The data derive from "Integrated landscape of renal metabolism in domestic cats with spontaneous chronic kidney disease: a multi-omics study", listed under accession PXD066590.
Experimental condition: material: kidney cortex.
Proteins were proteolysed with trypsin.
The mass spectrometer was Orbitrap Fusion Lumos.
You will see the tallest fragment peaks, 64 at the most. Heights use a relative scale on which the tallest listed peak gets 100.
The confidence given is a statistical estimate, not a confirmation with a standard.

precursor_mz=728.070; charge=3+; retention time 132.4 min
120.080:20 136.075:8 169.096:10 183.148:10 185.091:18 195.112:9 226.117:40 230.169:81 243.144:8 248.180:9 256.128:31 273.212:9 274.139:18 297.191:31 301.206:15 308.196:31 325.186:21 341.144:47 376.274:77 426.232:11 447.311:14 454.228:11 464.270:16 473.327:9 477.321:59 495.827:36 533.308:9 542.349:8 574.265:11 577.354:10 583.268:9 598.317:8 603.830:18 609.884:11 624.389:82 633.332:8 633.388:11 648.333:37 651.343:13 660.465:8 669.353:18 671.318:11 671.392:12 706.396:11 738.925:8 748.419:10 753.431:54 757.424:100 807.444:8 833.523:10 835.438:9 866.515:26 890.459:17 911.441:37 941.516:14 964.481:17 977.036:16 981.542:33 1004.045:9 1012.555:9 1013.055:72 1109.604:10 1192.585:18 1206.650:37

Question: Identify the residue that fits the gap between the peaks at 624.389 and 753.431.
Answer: The spacing comes out at 129.042. That corresponds to glutamate (E), residue mass 129.043.

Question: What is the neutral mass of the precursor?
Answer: The calculation (m/z − 1.00728) × 3 returns 2181.188 Da.

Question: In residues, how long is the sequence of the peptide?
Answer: It contains 19 residues.

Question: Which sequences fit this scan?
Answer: {"TTAAPAGVPPLPQDLEFTK[TMT6plex]": 0.99}

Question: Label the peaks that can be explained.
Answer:
- y11++, 757.424
- y3, 624.389
- whole tag, 230.169
- y1, 376.274
- y2, 477.321
- y4, 753.431
- internal PQD, 341.144
- internal PQ, 226.117
- internal PPLPQD, 648.333
- y8, 1206.650
- y6, 981.542
- b3-H2O, 256.128
- internal PPL, 308.196
- y5, 866.515
- internal PAGV, 325.186
- imm. F, 120.080
- b2-H2O, 185.091
- y8++, 603.830
- b3, 274.139
- b8, 669.353
- b8-H2O, 651.343
- internal LPQD, 454.228
- internal AP, 169.096
- y7, 1109.604
- y11-H2O++, 748.419
- internal PQDLE, 583.268
- internal PP, 195.112
- internal PPLPQ, 533.308

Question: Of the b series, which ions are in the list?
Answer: b3 and b8.

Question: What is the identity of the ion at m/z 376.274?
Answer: Ion: y1. m/z: 376.274. Corresponds to the last residue (K), charge 1+.